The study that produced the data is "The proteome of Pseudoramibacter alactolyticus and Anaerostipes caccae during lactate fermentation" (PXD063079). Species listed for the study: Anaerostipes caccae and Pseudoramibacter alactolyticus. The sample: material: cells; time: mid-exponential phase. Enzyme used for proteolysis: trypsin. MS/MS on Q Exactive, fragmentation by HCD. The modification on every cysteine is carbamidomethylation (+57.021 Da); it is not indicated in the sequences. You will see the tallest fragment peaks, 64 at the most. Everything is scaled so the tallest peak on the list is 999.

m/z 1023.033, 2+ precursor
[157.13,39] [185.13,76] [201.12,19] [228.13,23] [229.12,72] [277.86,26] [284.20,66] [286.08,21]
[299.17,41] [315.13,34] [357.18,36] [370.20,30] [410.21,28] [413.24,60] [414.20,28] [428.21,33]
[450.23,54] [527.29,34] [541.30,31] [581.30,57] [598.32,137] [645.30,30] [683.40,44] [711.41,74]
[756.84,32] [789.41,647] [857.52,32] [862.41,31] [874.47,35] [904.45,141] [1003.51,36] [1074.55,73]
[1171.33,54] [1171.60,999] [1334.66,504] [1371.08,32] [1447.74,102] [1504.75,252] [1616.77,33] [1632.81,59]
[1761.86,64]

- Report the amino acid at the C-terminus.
  Arginine, R.

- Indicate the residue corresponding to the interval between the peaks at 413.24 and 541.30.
  Observed 128.06, residue mass 128.06, matched to glutamine (Q).

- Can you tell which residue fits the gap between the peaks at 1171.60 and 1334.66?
  Peak-to-peak difference 163.06; matches tyrosine (Y), residue mass 163.06.

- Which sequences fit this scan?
  * AIVEQGIYPAVDPLESTSR (confident)

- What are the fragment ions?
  {"a2": 157.13, "b2": 185.13, "int. VE-CO": 201.12, "int. VE": 229.12, "b3": 284.20, "int. QGI": 299.17, "int. EQG": 315.13, "int. VEQ": 357.18, "b4": 413.24, "int. VEQG": 414.20, "int. EQGI": 428.21, "y4": 450.23, "b5": 541.30, "b6-NH3": 581.30, "b6": 598.32, "a7": 683.40, "b7": 711.41, "y7": 789.41, "b8": 874.47, "y8": 904.45, "y9": 1003.51, "y10": 1074.55, "y11": 1171.60, "y12": 1334.66, "y13": 1447.74, "y14": 1504.75, "y15": 1632.81, "y16": 1761.86}

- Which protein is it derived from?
  ATP synthase subunit beta (atpD, B0MFM5, Anaerostipes caccae), residues 330 to 348.

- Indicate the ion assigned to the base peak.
  At m/z 1171.60: y11, corresponding to the last 11 residues (PAVDPLESTSR), charge 1+.

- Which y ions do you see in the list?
  y4, y7, y8, y9, y10, y11, y12, y13, y14, y15 and y16.